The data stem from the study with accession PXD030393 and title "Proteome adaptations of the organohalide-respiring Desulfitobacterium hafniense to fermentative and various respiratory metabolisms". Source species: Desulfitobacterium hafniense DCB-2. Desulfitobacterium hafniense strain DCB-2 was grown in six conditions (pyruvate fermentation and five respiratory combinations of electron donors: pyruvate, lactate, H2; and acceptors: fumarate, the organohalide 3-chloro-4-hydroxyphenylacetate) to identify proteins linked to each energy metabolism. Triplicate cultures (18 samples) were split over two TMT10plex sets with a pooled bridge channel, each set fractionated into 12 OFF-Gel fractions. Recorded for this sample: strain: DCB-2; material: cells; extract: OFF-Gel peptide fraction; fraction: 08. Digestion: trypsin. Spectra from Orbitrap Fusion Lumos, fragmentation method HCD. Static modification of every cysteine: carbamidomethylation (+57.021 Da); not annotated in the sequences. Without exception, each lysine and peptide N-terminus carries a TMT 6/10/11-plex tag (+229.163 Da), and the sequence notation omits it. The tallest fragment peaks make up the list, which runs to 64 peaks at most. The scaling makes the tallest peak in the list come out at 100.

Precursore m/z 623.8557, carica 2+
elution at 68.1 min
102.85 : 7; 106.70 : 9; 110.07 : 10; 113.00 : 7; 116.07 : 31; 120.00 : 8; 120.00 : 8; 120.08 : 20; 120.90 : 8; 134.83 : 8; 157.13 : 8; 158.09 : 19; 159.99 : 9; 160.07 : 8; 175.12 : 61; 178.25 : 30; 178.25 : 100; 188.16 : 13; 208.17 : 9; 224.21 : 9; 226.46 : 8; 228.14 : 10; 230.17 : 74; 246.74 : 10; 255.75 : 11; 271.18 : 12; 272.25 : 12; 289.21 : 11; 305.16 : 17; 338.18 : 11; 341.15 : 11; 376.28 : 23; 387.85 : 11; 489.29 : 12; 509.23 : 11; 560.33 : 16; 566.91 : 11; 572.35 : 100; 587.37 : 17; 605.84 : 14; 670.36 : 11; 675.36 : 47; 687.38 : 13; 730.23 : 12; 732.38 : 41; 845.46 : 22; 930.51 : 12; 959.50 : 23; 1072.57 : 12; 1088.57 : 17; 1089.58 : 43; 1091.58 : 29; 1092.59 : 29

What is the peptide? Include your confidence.
- STAAN(deam)GLNLR, firm

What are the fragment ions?
572.35 (y5), 230.17 (intact tag), 175.12 (y1), 675.36 (b5), 732.38 (b6), 959.50 (b8), 845.46 (b7), 158.09 (y1-17), 560.33 (b4), 687.38 (y6), 489.29 (b3), 930.51 (y9), 271.18 (y2-17), 670.36 (y6-17), 289.21 (a1)

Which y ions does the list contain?
y1, y5, y6 and y9.

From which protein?
N-acetylmuramoyl-L-alanine amidase (Dhaf_2674, B8FW88), residues 482 to 491.

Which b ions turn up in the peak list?
b3, b4, b5, b6, b7 and b8.

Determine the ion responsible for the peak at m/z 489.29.
At m/z 489.29: b3, corresponding to the first 3 residues (STA), charge 1+.